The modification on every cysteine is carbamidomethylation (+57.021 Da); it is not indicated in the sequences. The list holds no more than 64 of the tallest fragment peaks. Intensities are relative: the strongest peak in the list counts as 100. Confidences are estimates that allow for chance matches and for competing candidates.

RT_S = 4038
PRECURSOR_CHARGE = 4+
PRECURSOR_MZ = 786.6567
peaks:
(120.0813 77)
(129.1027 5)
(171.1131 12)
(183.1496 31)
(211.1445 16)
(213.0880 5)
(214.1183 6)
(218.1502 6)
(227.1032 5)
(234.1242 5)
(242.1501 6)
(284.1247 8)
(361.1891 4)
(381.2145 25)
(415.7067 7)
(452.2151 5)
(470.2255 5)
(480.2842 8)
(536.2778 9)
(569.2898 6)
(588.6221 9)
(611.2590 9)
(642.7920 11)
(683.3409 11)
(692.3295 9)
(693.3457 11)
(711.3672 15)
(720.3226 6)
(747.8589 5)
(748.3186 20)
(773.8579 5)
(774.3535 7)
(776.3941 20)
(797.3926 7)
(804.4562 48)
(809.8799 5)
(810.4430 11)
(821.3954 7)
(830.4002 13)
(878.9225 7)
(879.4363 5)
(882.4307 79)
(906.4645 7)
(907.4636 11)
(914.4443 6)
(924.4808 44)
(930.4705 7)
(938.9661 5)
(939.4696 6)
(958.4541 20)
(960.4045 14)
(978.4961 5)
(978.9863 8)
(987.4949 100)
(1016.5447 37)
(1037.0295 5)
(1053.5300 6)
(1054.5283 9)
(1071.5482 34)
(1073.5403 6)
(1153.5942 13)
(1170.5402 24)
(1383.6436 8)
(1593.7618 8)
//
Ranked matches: {"LGAPEGSVVNFVPLPDFGGHHPDPNLVYAK": "99%"}
PTMs: none
Monoisotopic mass: 3142.5876 Da
Precursor mass error: +3.2 ppm
Explained intensity: 75%
Bond coverage: 16 of 29
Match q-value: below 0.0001
Source protein: phosphoglucomutase (alpha-D-glucose-1,6-bisphosphate-dependent) (pgm, Q57FV8)
Organism: Brucella abortus
Precursor neutral mass: 3142.598 Da
Order not fixed by the main ion series: L1-G2, P4-V8, P15-D16, F17-H20, P22-D23, P24-L26, A29-K30
Labelled peaks:
987.4949,y18++
882.4307,y16++
120.0813,immonium F
804.4562,y7
924.4808,b10
1016.5447,y9
1071.5482,b11
183.1496,int PL-CO
381.2145,y3
776.3941,y14++
211.1445,int PL
711.3672,b8
1153.5942,y10
171.1131,b2
810.4430,b9
907.4636,b10-NH3
588.6221,y16+++
1054.5283,b11-NH3
611.2590,int PDFGGH
284.1247,int PEG
978.9863,y18-NH3++
480.2842,y4
930.4705,y17-NH3++
906.4645,b10-H2O
569.2898,int PEGSVV
242.1501,b3
1053.5300,b11-H2O
939.4696,y17++ iso1
218.1502,y2
214.1183,int VN
1037.0295,y19++
227.1032,int PE
470.2255,int PEGSV
938.9661,y17++
213.0880,int PD
129.1027,y1-H2O
978.4961,y18-H2O++
361.1891,int VNF

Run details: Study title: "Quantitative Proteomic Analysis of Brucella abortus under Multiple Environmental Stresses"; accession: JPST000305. The specimen is from Brucella abortus. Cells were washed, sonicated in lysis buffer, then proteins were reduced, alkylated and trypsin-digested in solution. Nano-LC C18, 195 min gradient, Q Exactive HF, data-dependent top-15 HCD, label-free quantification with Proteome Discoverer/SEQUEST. Sample details: strain: 104-M; material: cells. Peptides were produced with trypsin as the protease.